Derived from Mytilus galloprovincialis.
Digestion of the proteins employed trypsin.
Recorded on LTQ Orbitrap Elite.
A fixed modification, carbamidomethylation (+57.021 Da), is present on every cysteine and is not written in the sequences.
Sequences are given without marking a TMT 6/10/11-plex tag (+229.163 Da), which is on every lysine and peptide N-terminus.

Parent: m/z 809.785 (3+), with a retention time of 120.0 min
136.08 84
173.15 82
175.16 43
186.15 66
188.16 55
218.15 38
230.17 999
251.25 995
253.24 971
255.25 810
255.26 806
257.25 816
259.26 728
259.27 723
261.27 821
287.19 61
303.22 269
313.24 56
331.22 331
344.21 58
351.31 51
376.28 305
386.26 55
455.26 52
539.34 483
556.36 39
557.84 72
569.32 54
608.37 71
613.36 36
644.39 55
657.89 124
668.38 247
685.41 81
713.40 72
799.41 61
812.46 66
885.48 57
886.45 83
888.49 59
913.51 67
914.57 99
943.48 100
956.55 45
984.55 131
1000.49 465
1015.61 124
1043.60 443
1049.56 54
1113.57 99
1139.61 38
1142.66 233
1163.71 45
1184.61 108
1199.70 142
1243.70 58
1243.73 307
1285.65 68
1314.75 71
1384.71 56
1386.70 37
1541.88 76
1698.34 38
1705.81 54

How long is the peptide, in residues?
The peptide has 16 residues.

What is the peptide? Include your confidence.
TPKEEVTALGGSMEYK (almost certain)

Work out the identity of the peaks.
ion	m/z
Imm-Y	136.08
cleaved tag	230.17
a1	303.22
b1	331.22
y1	376.28
y2	539.34
b7-H2O 2+	613.36
b8 2+	657.89
y3	668.38
internal PKEE	713.40
y4	799.41
internal PKEEV	812.46
y5	886.45
b4	914.57
y6	943.48
y7	1000.49
a5	1015.61
b5	1043.60
y8	1113.57
b6	1142.66
y9	1184.61
b7	1243.73
y10	1285.65
b8	1314.75
y11	1384.71
b11	1541.88

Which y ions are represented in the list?
y1, y2, y3, y4, y5, y6, y7, y8, y9, y10 and y11.

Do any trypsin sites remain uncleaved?
1 skipped, after K3.

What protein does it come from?
Vitellinogen open beta-sheet domain-containing protein (MGAL_10B011716, A0A8B6HL13), residues 453 to 468; it is shared, with other genes numbering 2.

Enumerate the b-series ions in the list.
b1, b4, b5, b6, b7, b8 and b11.